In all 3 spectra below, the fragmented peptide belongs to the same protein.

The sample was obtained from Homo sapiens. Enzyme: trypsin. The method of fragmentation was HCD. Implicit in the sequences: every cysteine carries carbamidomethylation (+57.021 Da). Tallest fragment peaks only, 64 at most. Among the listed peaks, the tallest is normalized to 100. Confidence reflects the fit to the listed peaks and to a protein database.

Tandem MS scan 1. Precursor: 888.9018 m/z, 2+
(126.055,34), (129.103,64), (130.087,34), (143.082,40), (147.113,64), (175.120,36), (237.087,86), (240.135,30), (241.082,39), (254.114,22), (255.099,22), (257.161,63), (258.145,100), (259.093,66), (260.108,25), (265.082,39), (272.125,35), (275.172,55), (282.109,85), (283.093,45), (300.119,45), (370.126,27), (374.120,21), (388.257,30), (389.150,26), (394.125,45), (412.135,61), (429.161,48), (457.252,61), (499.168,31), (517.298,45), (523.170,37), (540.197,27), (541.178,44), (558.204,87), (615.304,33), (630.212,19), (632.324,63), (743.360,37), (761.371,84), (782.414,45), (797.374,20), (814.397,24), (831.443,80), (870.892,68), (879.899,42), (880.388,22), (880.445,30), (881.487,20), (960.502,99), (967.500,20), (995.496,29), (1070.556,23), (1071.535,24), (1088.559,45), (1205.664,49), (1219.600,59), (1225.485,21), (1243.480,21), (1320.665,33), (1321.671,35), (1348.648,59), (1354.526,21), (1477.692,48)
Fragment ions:
y1+	147.11
y2+	275.17
y3+	388.26
y4+	517.30
y5+	632.32
y6+	761.37
y8+	960.50
y9+	1088.56
y10+	1219.60
y11+	1348.65
y12+	1477.69
b2+	300.12
b3+	429.16
b4+	558.20
y1-H2O+	129.10
y1-NH3+	130.09
y2-H2O+	257.16
y2-NH3+	258.15
y5-NH3+	615.30
y6-H2O+	743.36
y9-H2O+	1070.56
y9-NH3+	1071.54
b2-H2O+	282.11
b2-NH3+	283.09
b3-NH3+	412.14
b4-H2O+	540.20
b4-NH3+	541.18
b10-NH3+	1243.48
a1+	143.08
a2+	272.13
p-H2O++	879.90
p-NH3++	880.39
int. EE-H2O	241.08
int. EE	259.09
int. MQ	260.11
int. EDE	374.12
int. EMQ	389.15
Shortlist:
1) [Acetyl]-QEEEMQAKEDELQK (very strong, 99%)

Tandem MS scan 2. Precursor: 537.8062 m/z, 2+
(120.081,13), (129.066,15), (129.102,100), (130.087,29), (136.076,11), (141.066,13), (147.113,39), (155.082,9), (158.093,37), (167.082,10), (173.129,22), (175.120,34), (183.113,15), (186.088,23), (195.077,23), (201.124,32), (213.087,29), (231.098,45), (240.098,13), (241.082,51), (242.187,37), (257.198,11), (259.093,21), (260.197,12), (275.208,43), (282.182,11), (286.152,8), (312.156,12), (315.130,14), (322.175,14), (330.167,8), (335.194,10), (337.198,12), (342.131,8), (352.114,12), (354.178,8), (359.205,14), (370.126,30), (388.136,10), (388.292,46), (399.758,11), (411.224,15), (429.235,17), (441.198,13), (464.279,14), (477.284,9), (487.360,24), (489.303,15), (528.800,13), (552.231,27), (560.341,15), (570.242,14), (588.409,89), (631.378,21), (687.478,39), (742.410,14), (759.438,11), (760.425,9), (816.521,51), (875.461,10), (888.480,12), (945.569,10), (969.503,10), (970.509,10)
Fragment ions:
y1+	147.11
y2+	275.21
y3+	388.29
y4+	487.36
y5+	588.41
y6+	687.48
y7+	816.52
y8+	945.57
b2+	259.09
b3+	388.14
y1-H2O+	129.10
y1-NH3+	130.09
y2-H2O+	257.20
y7-H2O++	399.76
y8-H2O++	464.28
b2-H2O+	241.08
b3-H2O+	370.13
b5-H2O+	570.24
a2+	231.10
p-H2O++	528.80
int. VT-CO	173.13
int. VT-H2O	183.11
int. VT	201.12
int. LK	242.19
int. EVT-H2O	312.16
int. EVT	330.17
int. EVTV	429.24
Shortlist:
1) EQ[Deamidated]EVTVLKK (very strong, 99%)

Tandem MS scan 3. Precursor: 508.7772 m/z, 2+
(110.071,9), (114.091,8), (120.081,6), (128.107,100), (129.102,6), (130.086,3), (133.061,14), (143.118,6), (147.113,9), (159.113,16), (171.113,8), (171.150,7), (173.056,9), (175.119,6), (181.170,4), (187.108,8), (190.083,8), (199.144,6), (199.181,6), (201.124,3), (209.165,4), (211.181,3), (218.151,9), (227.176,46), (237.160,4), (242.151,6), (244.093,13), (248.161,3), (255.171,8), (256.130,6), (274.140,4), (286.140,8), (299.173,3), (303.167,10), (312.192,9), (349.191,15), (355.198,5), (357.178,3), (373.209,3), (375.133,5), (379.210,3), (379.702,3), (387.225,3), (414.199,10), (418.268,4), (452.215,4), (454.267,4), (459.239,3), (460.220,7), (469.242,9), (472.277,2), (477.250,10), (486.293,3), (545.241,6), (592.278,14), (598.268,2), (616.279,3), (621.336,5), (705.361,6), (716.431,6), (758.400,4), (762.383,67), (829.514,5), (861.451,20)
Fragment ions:
y1+	147.11
y2+	218.15
y3+	349.19
y4+	477.25
y5+	592.28
y6+	705.36
y7+	762.38
y8+	861.45
b2+	255.17
b3+	312.19
y1-H2O+	129.10
y1-NH3+	130.09
y2-NH3+	201.12
y4-H2O+	459.24
y4-NH3+	460.22
b2-H2O+	237.16
a1+	128.11
a2+	227.18
int. GL-CO	143.12
int. GL	171.11
int. DQ	244.09
int. GLD	286.14
int. LDQ	357.18
int. DQM	375.13
int. GLDQ	414.20
Shortlist:
1) [Acetyl]-IVGLDQMAK (very strong, 99%)

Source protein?
Myosin-11 (MYH11, P35749).